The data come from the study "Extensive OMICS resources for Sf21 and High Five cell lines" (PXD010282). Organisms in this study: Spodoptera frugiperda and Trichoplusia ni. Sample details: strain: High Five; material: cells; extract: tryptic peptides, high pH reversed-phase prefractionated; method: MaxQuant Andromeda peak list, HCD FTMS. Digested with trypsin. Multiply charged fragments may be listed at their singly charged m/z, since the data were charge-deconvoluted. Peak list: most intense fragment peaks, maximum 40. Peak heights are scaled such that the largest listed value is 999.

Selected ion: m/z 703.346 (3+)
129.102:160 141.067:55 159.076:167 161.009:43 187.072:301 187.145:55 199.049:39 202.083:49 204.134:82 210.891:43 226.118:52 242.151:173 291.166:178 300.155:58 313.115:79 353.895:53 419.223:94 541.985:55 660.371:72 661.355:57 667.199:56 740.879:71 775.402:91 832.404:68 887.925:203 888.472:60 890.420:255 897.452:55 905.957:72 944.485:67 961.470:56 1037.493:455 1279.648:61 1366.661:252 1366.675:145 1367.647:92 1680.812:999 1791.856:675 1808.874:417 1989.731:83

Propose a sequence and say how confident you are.
GEIQSNLSNKFDDLQQSGK - confident, 99%

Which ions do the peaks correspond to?
y_15 (1680.812) | y_16-NH3 (1791.856) | y_9 (1037.493) | y_16 (1808.874) | b_2 (187.072) | y_8 (890.420) | y_12 (1366.661) | y_3 (291.166) | int. IQ (242.151) | a_2 (159.076) | y_1-H2O (129.102) | y_4 (419.223) | y_7 (775.402) | y_2 (204.134) | y_6 (660.371) | y_15-NH3(2+) (832.404) | b_3 (300.155) | y_17(2+) (961.470) | int. SN (202.083)

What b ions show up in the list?
b2 and b3.

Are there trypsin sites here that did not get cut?
1 skipped, after K10.

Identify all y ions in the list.
y2, y3, y4, y6, y7, y8, y9, y12, y15, y16 and y17.